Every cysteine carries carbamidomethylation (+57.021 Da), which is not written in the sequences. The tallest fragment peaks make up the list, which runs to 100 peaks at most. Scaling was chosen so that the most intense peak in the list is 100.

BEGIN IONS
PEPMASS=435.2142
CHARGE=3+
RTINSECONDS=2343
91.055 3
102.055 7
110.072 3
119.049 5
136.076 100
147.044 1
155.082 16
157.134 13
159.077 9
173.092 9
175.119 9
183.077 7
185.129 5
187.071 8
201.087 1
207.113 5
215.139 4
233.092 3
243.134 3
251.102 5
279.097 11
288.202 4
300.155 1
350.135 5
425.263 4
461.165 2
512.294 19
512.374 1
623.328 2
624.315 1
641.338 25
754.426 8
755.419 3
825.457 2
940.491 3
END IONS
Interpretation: EAYDALESHLR
Confidence: 99%
Theoretical neutral mass: 1302.6204 Da; Precursor error: +0.3 ppm; Bonds covered: 9 of 10; Precursor neutral mass: 1302.621 Da
Fragment matches: y1 at 175.119; y2 at 288.202; y3 at 425.263; y4 at 512.294; y5 at 641.338; y6 at 754.426; y7 at 825.457; y8 at 940.491; b2 at 201.087; y5-H2O at 623.328; y5-NH3 at 624.315; b2-H2O at 183.077; b4-H2O at 461.165; a1 at 102.055; a2 at 173.092; AL-CO internal at 157.134; DA-CO internal at 159.077; AL internal at 185.129; DA internal at 187.071; LE-CO internal at 215.139; LE internal at 243.134; YD-CO internal at 251.102; YD internal at 279.097; DAL internal at 300.155; AYD internal at 350.135; immonium H at 110.072; immonium Y at 136.076

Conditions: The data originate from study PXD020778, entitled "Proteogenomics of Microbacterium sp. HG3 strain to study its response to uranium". Taxon: Microbacterium sp. Sample conditions: strain: HG3. Enzyme used for proteolysis: trypsin. Spectra were acquired on Q Exactive HF.